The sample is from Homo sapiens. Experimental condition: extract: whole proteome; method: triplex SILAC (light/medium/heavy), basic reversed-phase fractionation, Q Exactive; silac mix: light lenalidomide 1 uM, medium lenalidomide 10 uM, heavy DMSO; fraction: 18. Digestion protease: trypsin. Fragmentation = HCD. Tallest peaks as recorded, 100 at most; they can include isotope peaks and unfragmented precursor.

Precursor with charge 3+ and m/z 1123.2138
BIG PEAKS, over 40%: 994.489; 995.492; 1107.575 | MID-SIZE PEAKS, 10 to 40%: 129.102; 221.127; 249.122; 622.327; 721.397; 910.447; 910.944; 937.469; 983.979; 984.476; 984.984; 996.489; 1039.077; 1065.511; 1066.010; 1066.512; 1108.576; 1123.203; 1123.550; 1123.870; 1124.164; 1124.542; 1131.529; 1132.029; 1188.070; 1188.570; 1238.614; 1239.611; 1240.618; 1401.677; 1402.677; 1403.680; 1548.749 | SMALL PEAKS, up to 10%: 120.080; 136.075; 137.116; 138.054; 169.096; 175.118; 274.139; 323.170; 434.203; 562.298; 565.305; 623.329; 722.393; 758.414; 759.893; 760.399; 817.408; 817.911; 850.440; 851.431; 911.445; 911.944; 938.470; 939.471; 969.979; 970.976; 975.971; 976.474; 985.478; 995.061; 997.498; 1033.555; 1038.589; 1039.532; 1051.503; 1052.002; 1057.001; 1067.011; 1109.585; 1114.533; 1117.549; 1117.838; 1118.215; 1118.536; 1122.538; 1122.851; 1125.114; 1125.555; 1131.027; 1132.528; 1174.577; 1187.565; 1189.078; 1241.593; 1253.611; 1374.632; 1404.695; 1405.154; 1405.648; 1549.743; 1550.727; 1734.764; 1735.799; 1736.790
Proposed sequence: TFGQKPVKFQLEDDGEFYMIGSEVGNYLR (0.99)
PTMs: none
Elemental formula: C153H227N37O47S
From protein: SWI/SNF-related matrix-associated actin-dependent regulator of chromatin subfamily B member 1 (SMARCB1, Q12824)
Residues: 9-37
Protein's organism: Homo sapiens
Order not fixed by the main ion series: T1-F2, G3-Q4, P6-V7, K8-D13, G15-E16, N26-L28
Identified fragments:
- 175.118: y1
- 565.305: y4
- 622.327: y5
- 721.397: y6
- 850.440: y7
- 937.469: y8
- 994.489: y9
- 1107.575: y10
- 1238.614: y11
- 1401.677: y12
- 1548.749: y13
- 249.122: b2
- 434.203: b4
- 562.298: b5
- 758.414: b7
- 759.893: b13^2+
- 817.408: b14^2+
- 910.447: b16^2+
- 983.979: b17^2+
- 1065.511: b18^2+
- 1131.027: b19^2+
- 1187.565: b20^2+
- 1057.001: b18-NH3^2+
- 221.127: a2
- 1117.549: precursor-NH3^3+
- 1123.203: precursor^3+
- 120.080: immonium F
- 136.075: immonium Y
- 623.329: y5 iso1
- 722.393: y6 iso1
- 760.399: b13^2+ iso1
- 817.911: b14^2+ iso1
- 910.944: b16^2+ iso1
- 911.445: b16^2+ iso2
- 911.944: b16^2+ iso3
- 938.470: y8 iso1
- 939.471: y8 iso2
- 984.476: b17^2+ iso1
- 984.984: b17^2+ iso2
- 985.478: b17^2+ iso3
- 995.492: y9 iso1
- 996.489: y9 iso2
- 997.498: y9 iso3
- 1066.010: b18^2+ iso1
- 1066.512: b18^2+ iso2
- 1067.011: b18^2+ iso3
- 1108.576: y10 iso1
- 1109.585: y10 iso2
- 1131.529: b19^2+ iso1
- 1132.029: b19^2+ iso2
- 1132.528: b19^2+ iso3
- 1188.070: b20^2+ iso1
- 1188.570: b20^2+ iso2
- 1189.078: b20^2+ iso3
- 1239.611: y11 iso1
- 1240.618: y11 iso2
- 1402.677: y12 iso1
- 1403.680: y12 iso2
- 1404.695: y12 iso3
- 1549.743: y13 iso1